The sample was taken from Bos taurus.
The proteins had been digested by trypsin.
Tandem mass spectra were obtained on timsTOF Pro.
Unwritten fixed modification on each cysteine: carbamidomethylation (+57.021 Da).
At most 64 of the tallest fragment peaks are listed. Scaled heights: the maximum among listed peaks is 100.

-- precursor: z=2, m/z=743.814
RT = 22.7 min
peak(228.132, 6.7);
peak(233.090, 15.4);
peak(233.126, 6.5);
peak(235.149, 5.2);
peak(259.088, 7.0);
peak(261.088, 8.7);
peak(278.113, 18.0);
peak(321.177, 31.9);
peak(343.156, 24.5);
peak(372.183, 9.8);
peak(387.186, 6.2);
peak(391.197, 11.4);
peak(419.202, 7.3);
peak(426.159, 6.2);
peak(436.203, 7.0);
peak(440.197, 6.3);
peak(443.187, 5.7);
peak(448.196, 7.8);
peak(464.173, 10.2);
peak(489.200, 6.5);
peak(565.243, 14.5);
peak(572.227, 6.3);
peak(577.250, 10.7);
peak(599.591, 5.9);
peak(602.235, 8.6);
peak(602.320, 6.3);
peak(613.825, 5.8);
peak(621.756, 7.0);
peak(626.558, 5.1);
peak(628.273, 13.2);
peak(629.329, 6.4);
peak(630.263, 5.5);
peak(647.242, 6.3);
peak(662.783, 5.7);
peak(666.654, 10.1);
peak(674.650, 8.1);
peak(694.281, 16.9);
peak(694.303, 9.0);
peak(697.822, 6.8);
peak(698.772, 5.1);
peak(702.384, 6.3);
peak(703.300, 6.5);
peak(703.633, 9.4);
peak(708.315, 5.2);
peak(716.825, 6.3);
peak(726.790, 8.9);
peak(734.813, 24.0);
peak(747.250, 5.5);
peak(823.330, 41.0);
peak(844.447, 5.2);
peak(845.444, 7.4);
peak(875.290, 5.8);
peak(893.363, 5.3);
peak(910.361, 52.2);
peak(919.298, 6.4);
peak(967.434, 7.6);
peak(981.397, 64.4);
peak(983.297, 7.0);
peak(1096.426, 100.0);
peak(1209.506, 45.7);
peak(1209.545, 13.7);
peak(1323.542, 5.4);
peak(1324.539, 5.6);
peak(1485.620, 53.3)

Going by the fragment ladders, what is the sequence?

In neutral form, the 2+ precursor at m/z 743.814 has a mass of 1485.613 Da.

Reading from the C-terminal end, the y series starts at water plus a proton (19.018):
y ion 321.177: +302.159 = a stretch that the mass alone does not identify
y ion 436.203: +115.026 = D
y ion 565.243: +129.040 = E
y ion 694.281: +129.038 = E
y ion 823.330: +129.049 = E
y ion 910.361: +87.031 = S
y ion 981.397: +71.036 = A
y ion 1096.426: +115.029 = D
y ion 1209.506: +113.080 = L/I
y ion 1323.542: +114.036 = N
From the final y ion to the whole peptide (MH+): 163.08 = Y

b series from the N-terminal end, starting value H+ (1.007):
b2 278.113: +277.106 = possibly N + Y
b3 391.197: +113.084 = L/I

Sequence with mass gaps: YNLDASEEED<gap 302.159>. Leu and Ile weigh the same, so both are written L.

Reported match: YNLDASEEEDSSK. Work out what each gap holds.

SSK accounts for the 302.159 gap (calc. 302.159).
The peptide's calculated mass is 1485.611 Da.

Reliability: very strong, 99%
Assignments:
* 321.18 = y3
* 436.20 = y4
* 565.24 = y5
* 694.28 = y6
* 823.33 = y7
* 910.36 = y8
* 981.40 = y9
* 1096.43 = y10
* 1209.51 = y11
* 1323.54 = y12
* 278.11 = b2
* 391.20 = b3
* 261.09 = b2-NH3
* 489.20 = b4-NH3
* 734.81 = precursor-H2O++
* 228.13 = internal-NL
* 387.19 = internal-LDAS
* 1324.54 = y12 isotope